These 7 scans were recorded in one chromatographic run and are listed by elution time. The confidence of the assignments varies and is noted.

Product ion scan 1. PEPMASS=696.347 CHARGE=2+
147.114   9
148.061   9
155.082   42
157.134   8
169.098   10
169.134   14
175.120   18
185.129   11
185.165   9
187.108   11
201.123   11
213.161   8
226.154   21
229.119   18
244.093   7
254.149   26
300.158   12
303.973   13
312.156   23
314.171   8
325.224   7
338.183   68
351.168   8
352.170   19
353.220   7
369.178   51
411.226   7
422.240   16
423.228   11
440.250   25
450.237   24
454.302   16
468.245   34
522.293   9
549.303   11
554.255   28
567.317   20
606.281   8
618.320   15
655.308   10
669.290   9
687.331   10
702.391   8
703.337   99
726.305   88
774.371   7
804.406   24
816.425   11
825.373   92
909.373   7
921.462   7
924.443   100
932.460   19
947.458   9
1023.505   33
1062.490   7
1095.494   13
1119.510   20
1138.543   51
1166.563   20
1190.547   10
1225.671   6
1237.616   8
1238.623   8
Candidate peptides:
1. GPVDVVVGDTDYR (confidence 0.99)
Formula: C60H94N16O22
Intensity explained: 61%
Marked peaks:
147.114   9 [unassigned]
148.061   9 [unassigned]
155.082   42 [b2]
157.134   8 [unassigned]
169.098   10 [unassigned]
169.134   14 [unassigned]
175.120   18 [y1]
185.129   11 [unassigned]
185.165   9 [unassigned]
187.108   11 [unassigned]
201.123   11 [unassigned]
213.161   8 [unassigned]
226.154   21 [a3]
229.119   18 [unassigned]
244.093   7 [unassigned]
254.149   26 [b3]
300.158   12 [unassigned]
303.973   13 [unassigned]
312.156   23 [int PVD]
314.171   8 [int VDV]
325.224   7 [unassigned]
338.183   68 [y2]
351.168   8 [b4-H2O]
352.170   19 [unassigned]
353.220   7 [unassigned]
369.178   51 [b4]
411.226   7 [int PVDV]
422.240   16 [unassigned]
423.228   11 [unassigned]
440.250   25 [a5]
450.237   24 [b5-H2O]
454.302   16 [unassigned]
468.245   34 [b5]
522.293   9 [unassigned]
549.303   11 [b6-H2O]
554.255   28 [y4]
567.317   20 [b6]
606.281   8 [unassigned]
618.320   15 [unassigned]
655.308   10 [unassigned]
669.290   9 [y5]
687.331   10 [prec-H2O^2]
702.391   8 [unassigned]
703.337   99 [unassigned]
726.305   88 [y6]
774.371   7 [unassigned]
804.406   24 [unassigned]
816.425   11 [unassigned]
825.373   92 [y7]
909.373   7 [unassigned]
921.462   7 [b10-H2O]
924.443   100 [y8]
932.460   19 [unassigned]
947.458   9 [unassigned]
1023.505   33 [y9]
1062.490   7 [unassigned]
1095.494   13 [unassigned]
1119.510   20 [unassigned]
1138.543   51 [y10]
1166.563   20 [unassigned]
1190.547   10 [unassigned]
1225.671   6 [unassigned]
1237.616   8 [y11]
1238.623   8 [y11 M+1]

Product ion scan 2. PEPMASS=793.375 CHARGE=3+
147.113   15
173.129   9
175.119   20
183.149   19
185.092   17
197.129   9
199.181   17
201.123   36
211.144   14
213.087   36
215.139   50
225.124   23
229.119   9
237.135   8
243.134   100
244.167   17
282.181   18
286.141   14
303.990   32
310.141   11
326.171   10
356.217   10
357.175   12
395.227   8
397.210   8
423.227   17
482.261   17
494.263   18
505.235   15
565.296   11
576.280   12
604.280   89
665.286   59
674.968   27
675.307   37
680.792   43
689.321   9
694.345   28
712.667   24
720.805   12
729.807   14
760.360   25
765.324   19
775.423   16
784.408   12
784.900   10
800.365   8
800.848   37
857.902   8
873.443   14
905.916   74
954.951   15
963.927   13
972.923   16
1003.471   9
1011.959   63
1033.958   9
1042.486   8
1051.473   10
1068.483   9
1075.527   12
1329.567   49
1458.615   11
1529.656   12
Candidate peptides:
1. ELLPDPLAAEPSESESHAGTGDR (confidence 0.99)
Formula: C99H156N28O40
Intensity explained: 63%
Marked peaks:
147.113   15 [unassigned]
173.129   9 [unassigned]
175.119   20 [y1]
183.149   19 [int LP-CO]
185.092   17 [int PS]
197.129   9 [unassigned]
199.181   17 [unassigned]
201.123   36 [unassigned]
211.144   14 [int LP]
213.087   36 [int PD]
215.139   50 [a2]
225.124   23 [b2-H2O]
229.119   9 [unassigned]
237.135   8 [unassigned]
243.134   100 [b2]
244.167   17 [unassigned]
282.181   18 [int PLA]
286.141   14 [unassigned]
303.990   32 [unassigned]
310.141   11 [int PDP]
326.171   10 [int LPD]
356.217   10 [b3]
357.175   12 [y7^2]
395.227   8 [unassigned]
397.210   8 [int DPLA]
423.227   17 [int LPDP]
482.261   17 [int PLAAE]
494.263   18 [int PDPLA]
505.235   15 [y5]
565.296   11 [int PDPLAA]
576.280   12 [y6]
604.280   89 [unassigned]
665.286   59 [y13^2]
674.968   27 [y20^3]
675.307   37 [y20^3 M+1]
680.792   43 [unassigned]
689.321   9 [unassigned]
694.345   28 [unassigned]
712.667   24 [y21^3]
720.805   12 [y14-H2O^2]
729.807   14 [y14^2]
760.360   25 [unassigned]
765.324   19 [y15^2]
775.423   16 [unassigned]
784.408   12 [unassigned]
784.900   10 [unassigned]
800.365   8 [y8]
800.848   37 [y16^2]
857.902   8 [unassigned]
873.443   14 [unassigned]
905.916   74 [y18^2]
954.951   15 [unassigned]
963.927   13 [unassigned]
972.923   16 [unassigned]
1003.471   9 [unassigned]
1011.959   63 [y20^2]
1033.958   9 [unassigned]
1042.486   8 [unassigned]
1051.473   10 [unassigned]
1068.483   9 [y21^2]
1075.527   12 [unassigned]
1329.567   49 [y13]
1458.615   11 [y14]
1529.656   12 [y15]

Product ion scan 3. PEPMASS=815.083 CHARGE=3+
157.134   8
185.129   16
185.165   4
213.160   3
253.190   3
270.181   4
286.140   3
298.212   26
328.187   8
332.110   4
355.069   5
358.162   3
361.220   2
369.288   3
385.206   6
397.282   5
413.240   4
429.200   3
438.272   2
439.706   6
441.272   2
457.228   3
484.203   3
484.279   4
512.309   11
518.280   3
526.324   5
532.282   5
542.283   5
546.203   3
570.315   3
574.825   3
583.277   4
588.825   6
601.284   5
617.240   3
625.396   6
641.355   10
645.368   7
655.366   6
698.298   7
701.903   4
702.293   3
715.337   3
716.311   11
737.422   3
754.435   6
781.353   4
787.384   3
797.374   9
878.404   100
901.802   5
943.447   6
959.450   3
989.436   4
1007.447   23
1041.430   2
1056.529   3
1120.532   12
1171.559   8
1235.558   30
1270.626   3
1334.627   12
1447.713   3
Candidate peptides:
1. LADLIERDHLLLATM(ox)EAM(ox)NGGK (confidence 0.90)
Formula: C103H175N29O35S2
Intensity explained: 15%
Marked peaks:
157.134   8 [a2]
185.129   16 [b2]
185.165   4 [unassigned]
213.160   3 [unassigned]
253.190   3 [unassigned]
270.181   4 [unassigned]
286.140   3 [unassigned]
298.212   26 [unassigned]
328.187   8 [unassigned]
332.110   4 [unassigned]
355.069   5 [unassigned]
358.162   3 [unassigned]
361.220   2 [unassigned]
369.288   3 [unassigned]
385.206   6 [unassigned]
397.282   5 [unassigned]
413.240   4 [b4]
429.200   3 [unassigned]
438.272   2 [unassigned]
439.706   6 [unassigned]
441.272   2 [unassigned]
457.228   3 [unassigned]
484.203   3 [unassigned]
484.279   4 [unassigned]
512.309   11 [unassigned]
518.280   3 [unassigned]
526.324   5 [b5]
532.282   5 [b9^2]
542.283   5 [unassigned]
546.203   3 [unassigned]
570.315   3 [unassigned]
574.825   3 [unassigned]
583.277   4 [unassigned]
588.825   6 [b10^2]
601.284   5 [unassigned]
617.240   3 [unassigned]
625.396   6 [unassigned]
641.355   10 [unassigned]
645.368   7 [b11^2]
655.366   6 [b6]
698.298   7 [unassigned]
701.903   4 [b12^2]
702.293   3 [unassigned]
715.337   3 [unassigned]
716.311   11 [unassigned]
737.422   3 [b13^2]
754.435   6 [unassigned]
781.353   4 [unassigned]
787.384   3 [unassigned]
797.374   9 [unassigned]
878.404   100 [unassigned]
901.802   5 [unassigned]
943.447   6 [unassigned]
959.450   3 [y17^2]
989.436   4 [unassigned]
1007.447   23 [unassigned]
1041.430   2 [y10]
1056.529   3 [unassigned]
1120.532   12 [unassigned]
1171.559   8 [unassigned]
1235.558   30 [unassigned]
1270.626   3 [unassigned]
1334.627   12 [unassigned]
1447.713   3 [unassigned]

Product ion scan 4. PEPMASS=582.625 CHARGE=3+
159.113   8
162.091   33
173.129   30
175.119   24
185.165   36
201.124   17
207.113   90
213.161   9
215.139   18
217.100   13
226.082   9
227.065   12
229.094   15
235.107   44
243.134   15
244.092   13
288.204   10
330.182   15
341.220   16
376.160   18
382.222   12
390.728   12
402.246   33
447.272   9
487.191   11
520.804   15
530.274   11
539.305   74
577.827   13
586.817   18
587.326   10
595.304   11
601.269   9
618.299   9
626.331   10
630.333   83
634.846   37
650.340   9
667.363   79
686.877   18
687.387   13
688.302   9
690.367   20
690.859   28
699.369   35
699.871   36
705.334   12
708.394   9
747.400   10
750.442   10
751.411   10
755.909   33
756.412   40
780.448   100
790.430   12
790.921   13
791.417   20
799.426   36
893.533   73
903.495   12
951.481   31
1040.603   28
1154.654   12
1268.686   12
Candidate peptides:
1. EDEISLEDLIERER (confidence 0.90)
Formula: C72H120N20O30
Intensity explained: 11%
Marked peaks:
159.113   8 [unassigned]
162.091   33 [unassigned]
173.129   30 [unassigned]
175.119   24 [y1]
185.165   36 [unassigned]
201.124   17 [unassigned]
207.113   90 [unassigned]
213.161   9 [unassigned]
215.139   18 [unassigned]
217.100   13 [unassigned]
226.082   9 [unassigned]
227.065   12 [b2-H2O]
229.094   15 [unassigned]
235.107   44 [unassigned]
243.134   15 [unassigned]
244.092   13 [unassigned]
288.204   10 [unassigned]
330.182   15 [unassigned]
341.220   16 [unassigned]
376.160   18 [unassigned]
382.222   12 [unassigned]
390.728   12 [unassigned]
402.246   33 [unassigned]
447.272   9 [unassigned]
487.191   11 [unassigned]
520.804   15 [unassigned]
530.274   11 [y8^2]
539.305   74 [unassigned]
577.827   13 [unassigned]
586.817   18 [y9^2]
587.326   10 [unassigned]
595.304   11 [unassigned]
601.269   9 [unassigned]
618.299   9 [unassigned]
626.331   10 [unassigned]
630.333   83 [y10^2]
634.846   37 [unassigned]
650.340   9 [unassigned]
667.363   79 [unassigned]
686.877   18 [y11^2]
687.387   13 [unassigned]
688.302   9 [unassigned]
690.367   20 [unassigned]
690.859   28 [unassigned]
699.369   35 [unassigned]
699.871   36 [unassigned]
705.334   12 [unassigned]
708.394   9 [unassigned]
747.400   10 [unassigned]
750.442   10 [unassigned]
751.411   10 [unassigned]
755.909   33 [unassigned]
756.412   40 [unassigned]
780.448   100 [unassigned]
790.430   12 [unassigned]
790.921   13 [unassigned]
791.417   20 [unassigned]
799.426   36 [unassigned]
893.533   73 [unassigned]
903.495   12 [unassigned]
951.481   31 [unassigned]
1040.603   28 [unassigned]
1154.654   12 [unassigned]
1268.686   12 [unassigned]
Apparently also in the isolation window: FSLENNFLLQHNIR/3 at m/z 582.31, with 235.107: b2, 288.204: y2, 402.246: y3, 539.305: y4, 667.363: y5, 780.448: y6, 893.533: y7, 1040.603: y8, 1268.686: y10

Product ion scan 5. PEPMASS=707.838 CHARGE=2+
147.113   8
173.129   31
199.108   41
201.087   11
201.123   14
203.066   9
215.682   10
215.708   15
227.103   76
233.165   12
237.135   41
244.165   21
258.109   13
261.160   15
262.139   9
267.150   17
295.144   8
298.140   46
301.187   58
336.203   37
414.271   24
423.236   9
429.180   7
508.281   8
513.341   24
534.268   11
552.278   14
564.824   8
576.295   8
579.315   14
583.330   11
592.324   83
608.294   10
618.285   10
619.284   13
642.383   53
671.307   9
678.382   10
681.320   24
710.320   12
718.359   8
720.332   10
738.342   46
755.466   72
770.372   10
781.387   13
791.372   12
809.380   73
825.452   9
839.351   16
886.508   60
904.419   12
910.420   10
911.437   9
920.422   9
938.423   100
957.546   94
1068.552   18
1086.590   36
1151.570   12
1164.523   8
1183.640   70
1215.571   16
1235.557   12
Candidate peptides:
1. LFMAQALQEYNS (confidence 0.60)
Marked peaks:
147.113   8 [unassigned]
173.129   31 [unassigned]
199.108   41 [unassigned]
201.087   11 [unassigned]
201.123   14 [unassigned]
203.066   9 [y2-NH3]
215.682   10 [unassigned]
215.708   15 [unassigned]
227.103   76 [unassigned]
233.165   12 [a2]
237.135   41 [unassigned]
244.165   21 [unassigned]
258.109   13 [unassigned]
261.160   15 [b2]
262.139   9 [unassigned]
267.150   17 [unassigned]
295.144   8 [unassigned]
298.140   46 [unassigned]
301.187   58 [unassigned]
336.203   37 [unassigned]
414.271   24 [unassigned]
423.236   9 [unassigned]
429.180   7 [unassigned]
508.281   8 [unassigned]
513.341   24 [unassigned]
534.268   11 [unassigned]
552.278   14 [unassigned]
564.824   8 [unassigned]
576.295   8 [unassigned]
579.315   14 [unassigned]
583.330   11 [unassigned]
592.324   83 [unassigned]
608.294   10 [unassigned]
618.285   10 [unassigned]
619.284   13 [unassigned]
642.383   53 [unassigned]
671.307   9 [unassigned]
678.382   10 [unassigned]
681.320   24 [unassigned]
710.320   12 [unassigned]
718.359   8 [unassigned]
720.332   10 [unassigned]
738.342   46 [unassigned]
755.466   72 [unassigned]
770.372   10 [unassigned]
781.387   13 [unassigned]
791.372   12 [unassigned]
809.380   73 [unassigned]
825.452   9 [unassigned]
839.351   16 [unassigned]
886.508   60 [unassigned]
904.419   12 [unassigned]
910.420   10 [unassigned]
911.437   9 [unassigned]
920.422   9 [unassigned]
938.423   100 [unassigned]
957.546   94 [unassigned]
1068.552   18 [unassigned]
1086.590   36 [unassigned]
1151.570   12 [unassigned]
1164.523   8 [unassigned]
1183.640   70 [unassigned]
1215.571   16 [unassigned]
1235.557   12 [unassigned]
Apparently also in the isolation window: TVM(ox)ENFVAFVDK/2 at m/z 708.35, with 147.113: y1, 201.123: b2, 262.139: y2, 579.315: y5, 678.382: y6, 825.452: y7, 1215.571: y10

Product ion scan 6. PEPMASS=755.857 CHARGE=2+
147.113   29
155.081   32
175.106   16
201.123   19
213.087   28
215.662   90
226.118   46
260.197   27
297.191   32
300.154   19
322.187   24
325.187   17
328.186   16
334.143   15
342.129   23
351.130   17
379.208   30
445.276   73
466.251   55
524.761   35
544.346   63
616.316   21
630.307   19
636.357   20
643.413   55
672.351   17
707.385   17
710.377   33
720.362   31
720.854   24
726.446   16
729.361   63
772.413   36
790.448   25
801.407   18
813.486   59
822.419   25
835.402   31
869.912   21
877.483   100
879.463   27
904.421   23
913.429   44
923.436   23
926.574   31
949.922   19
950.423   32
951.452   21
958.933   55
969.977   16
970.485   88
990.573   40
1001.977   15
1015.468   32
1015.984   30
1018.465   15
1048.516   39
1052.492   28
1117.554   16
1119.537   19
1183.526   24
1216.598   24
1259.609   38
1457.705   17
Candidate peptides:
1. VDIMENQIMDFR (confidence 0.90)
Formula: C64H103N17O21S2
Intensity explained: 6%
Marked peaks:
147.113   29 [unassigned]
155.081   32 [unassigned]
175.106   16 [unassigned]
201.123   19 [unassigned]
213.087   28 [unassigned]
215.662   90 [unassigned]
226.118   46 [unassigned]
260.197   27 [unassigned]
297.191   32 [unassigned]
300.154   19 [unassigned]
322.187   24 [y2]
325.187   17 [unassigned]
328.186   16 [b3]
334.143   15 [unassigned]
342.129   23 [unassigned]
351.130   17 [unassigned]
379.208   30 [unassigned]
445.276   73 [unassigned]
466.251   55 [unassigned]
524.761   35 [unassigned]
544.346   63 [unassigned]
616.316   21 [unassigned]
630.307   19 [unassigned]
636.357   20 [unassigned]
643.413   55 [unassigned]
672.351   17 [unassigned]
707.385   17 [unassigned]
710.377   33 [unassigned]
720.362   31 [unassigned]
720.854   24 [unassigned]
726.446   16 [unassigned]
729.361   63 [unassigned]
772.413   36 [unassigned]
790.448   25 [unassigned]
801.407   18 [unassigned]
813.486   59 [unassigned]
822.419   25 [unassigned]
835.402   31 [unassigned]
869.912   21 [unassigned]
877.483   100 [unassigned]
879.463   27 [unassigned]
904.421   23 [unassigned]
913.429   44 [unassigned]
923.436   23 [y7]
926.574   31 [unassigned]
949.922   19 [unassigned]
950.423   32 [unassigned]
951.452   21 [unassigned]
958.933   55 [unassigned]
969.977   16 [unassigned]
970.485   88 [unassigned]
990.573   40 [unassigned]
1001.977   15 [unassigned]
1015.468   32 [unassigned]
1015.984   30 [unassigned]
1018.465   15 [unassigned]
1048.516   39 [unassigned]
1052.492   28 [y8]
1117.554   16 [unassigned]
1119.537   19 [unassigned]
1183.526   24 [y9]
1216.598   24 [unassigned]
1259.609   38 [unassigned]
1457.705   17 [unassigned]
Apparently also in the isolation window: IQHSITAQDHQPTPDSC(cam)IISM(ox)VVGQLK/4 at m/z 755.63, with 147.113: y1, 260.197: y2, 379.208: b3, 445.276: y4, 544.346: y5, 643.413: y6, 790.448: y7, 877.483: y8, 879.463: b8, 1259.609: b11, 1457.705: b13

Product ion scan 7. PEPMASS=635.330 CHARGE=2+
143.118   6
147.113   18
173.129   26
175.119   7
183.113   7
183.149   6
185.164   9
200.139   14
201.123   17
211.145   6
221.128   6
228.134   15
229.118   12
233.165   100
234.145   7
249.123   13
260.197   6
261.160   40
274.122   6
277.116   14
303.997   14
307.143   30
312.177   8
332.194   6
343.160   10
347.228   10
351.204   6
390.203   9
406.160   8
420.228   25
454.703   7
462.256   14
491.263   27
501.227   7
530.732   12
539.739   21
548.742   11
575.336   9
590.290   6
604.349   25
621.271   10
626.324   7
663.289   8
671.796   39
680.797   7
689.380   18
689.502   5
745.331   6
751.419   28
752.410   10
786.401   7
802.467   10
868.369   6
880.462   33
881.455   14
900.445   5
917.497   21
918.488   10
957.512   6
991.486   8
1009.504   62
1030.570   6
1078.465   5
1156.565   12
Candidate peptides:
1. LFEEFLALC(cam)K (confidence 0.99)
Formula: C60H92N12O16S
Intensity explained: 50%
Marked peaks:
143.118   6 [unassigned]
147.113   18 [y1]
173.129   26 [unassigned]
175.119   7 [unassigned]
183.113   7 [unassigned]
183.149   6 [unassigned]
185.164   9 [unassigned]
200.139   14 [unassigned]
201.123   17 [unassigned]
211.145   6 [unassigned]
221.128   6 [unassigned]
228.134   15 [unassigned]
229.118   12 [unassigned]
233.165   100 [a2]
234.145   7 [unassigned]
249.123   13 [int FE-CO]
260.197   6 [unassigned]
261.160   40 [b2]
274.122   6 [int LC(cam)]
277.116   14 [int FE]
303.997   14 [unassigned]
307.143   30 [y2]
312.177   8 [unassigned]
332.194   6 [int FLA]
343.160   10 [unassigned]
347.228   10 [unassigned]
351.204   6 [unassigned]
390.203   9 [b3]
406.160   8 [int FEE]
420.228   25 [y3]
454.703   7 [unassigned]
462.256   14 [unassigned]
491.263   27 [y4]
501.227   7 [unassigned]
530.732   12 [unassigned]
539.739   21 [unassigned]
548.742   11 [unassigned]
575.336   9 [unassigned]
590.290   6 [unassigned]
604.349   25 [y5]
621.271   10 [unassigned]
626.324   7 [prec-H2O^2]
663.289   8 [unassigned]
671.796   39 [unassigned]
680.797   7 [unassigned]
689.380   18 [unassigned]
689.502   5 [unassigned]
745.331   6 [unassigned]
751.419   28 [y6]
752.410   10 [unassigned]
786.401   7 [unassigned]
802.467   10 [unassigned]
868.369   6 [unassigned]
880.462   33 [y7]
881.455   14 [unassigned]
900.445   5 [unassigned]
917.497   21 [unassigned]
918.488   10 [unassigned]
957.512   6 [unassigned]
991.486   8 [y8-H2O]
1009.504   62 [y8]
1030.570   6 [unassigned]
1078.465   5 [unassigned]
1156.565   12 [y9]
Apparently also in the isolation window: NLQHHDYSTYTFLDLNLDLSK/4 at m/z 635.07, with 228.134: b2, 234.145: y2, 347.228: y3, 462.256: y4, 575.336: y5, 689.380: y6, 802.467: y7, 917.497: y8

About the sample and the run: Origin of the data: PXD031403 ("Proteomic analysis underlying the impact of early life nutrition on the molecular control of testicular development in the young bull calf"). The sample analysed here came from Bos taurus. Experimental condition: material: testes parenchyma. The proteins had been digested by trypsin. Instrument: Q Exactive; fragmentation: HCD.